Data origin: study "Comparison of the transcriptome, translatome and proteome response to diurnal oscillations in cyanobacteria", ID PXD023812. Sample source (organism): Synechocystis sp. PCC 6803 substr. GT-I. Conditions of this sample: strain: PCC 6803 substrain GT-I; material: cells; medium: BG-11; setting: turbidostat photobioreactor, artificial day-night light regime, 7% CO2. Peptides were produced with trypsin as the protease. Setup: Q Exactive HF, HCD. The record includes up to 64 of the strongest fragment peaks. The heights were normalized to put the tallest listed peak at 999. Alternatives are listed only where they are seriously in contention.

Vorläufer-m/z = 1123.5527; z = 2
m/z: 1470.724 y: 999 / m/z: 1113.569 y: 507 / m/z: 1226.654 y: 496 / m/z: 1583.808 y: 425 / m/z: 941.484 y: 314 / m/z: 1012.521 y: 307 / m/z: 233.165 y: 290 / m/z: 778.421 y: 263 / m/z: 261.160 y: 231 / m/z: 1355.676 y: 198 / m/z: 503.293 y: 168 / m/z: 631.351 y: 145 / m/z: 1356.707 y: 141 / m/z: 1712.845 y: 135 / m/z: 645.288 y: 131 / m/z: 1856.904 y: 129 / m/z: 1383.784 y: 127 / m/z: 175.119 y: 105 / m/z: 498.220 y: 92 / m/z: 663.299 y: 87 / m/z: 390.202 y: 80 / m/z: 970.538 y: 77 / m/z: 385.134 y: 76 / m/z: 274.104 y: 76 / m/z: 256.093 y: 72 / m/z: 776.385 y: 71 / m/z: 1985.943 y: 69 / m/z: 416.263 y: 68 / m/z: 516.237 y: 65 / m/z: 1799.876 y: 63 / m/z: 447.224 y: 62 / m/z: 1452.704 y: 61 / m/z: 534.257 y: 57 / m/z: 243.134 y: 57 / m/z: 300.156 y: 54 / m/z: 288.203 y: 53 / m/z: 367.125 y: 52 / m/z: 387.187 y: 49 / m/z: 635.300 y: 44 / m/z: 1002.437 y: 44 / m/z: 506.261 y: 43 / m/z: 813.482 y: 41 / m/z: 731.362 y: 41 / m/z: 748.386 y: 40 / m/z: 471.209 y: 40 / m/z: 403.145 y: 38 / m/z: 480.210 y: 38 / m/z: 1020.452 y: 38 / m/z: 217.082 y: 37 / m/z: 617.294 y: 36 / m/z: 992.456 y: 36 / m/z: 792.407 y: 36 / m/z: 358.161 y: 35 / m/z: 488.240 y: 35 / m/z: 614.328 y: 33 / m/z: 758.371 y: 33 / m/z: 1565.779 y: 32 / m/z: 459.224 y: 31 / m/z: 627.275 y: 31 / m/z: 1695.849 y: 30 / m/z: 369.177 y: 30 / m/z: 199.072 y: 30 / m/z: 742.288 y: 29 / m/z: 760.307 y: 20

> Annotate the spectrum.
y1: 175.119
SE-H2O internal: 199.072
SE internal: 217.082
a2: 233.165
LE internal: 243.134
EGS-H2O internal: 256.093
b2: 261.160
EGS internal: 274.104
y2: 288.203
LEG internal: 300.156
ELN[Deamidated] internal: 358.161
LEGS internal: 387.187
b3: 390.202
EGSE internal: 403.145
y4: 416.263
b4: 447.224
y5: 503.293
a5: 506.261
b5: 534.257
y6-NH3: 614.328
y6: 631.351
a6: 635.300
b6-H2O: 645.288
b6: 663.299
a7: 748.386
b7-H2O: 758.371
b7: 776.385
y7: 778.421
y14 2+: 792.407
y8: 941.484
a9: 992.456
b9-H2O: 1002.437
y9: 1012.521
b9: 1020.452
y10: 1113.569
y11: 1226.654
y13-H2O: 1452.704
y13: 1470.724
y14: 1583.808
y15: 1712.845
y16: 1799.876
y17: 1856.904
y18: 1985.943

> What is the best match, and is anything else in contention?
* FLEGSELN[Deamidated]ELTAYFQSGALR (confidence 99%)

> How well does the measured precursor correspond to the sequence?
By calculation the m/z is 1123.5524, which means an error of +0.3 ppm.

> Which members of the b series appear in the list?
b2, b3, b4, b5, b6, b7 and b9.

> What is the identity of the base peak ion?
The signal at m/z 1470.724 corresponds to y13, namely the last 13 residues (NELTAYFQSGALR), charge 1+.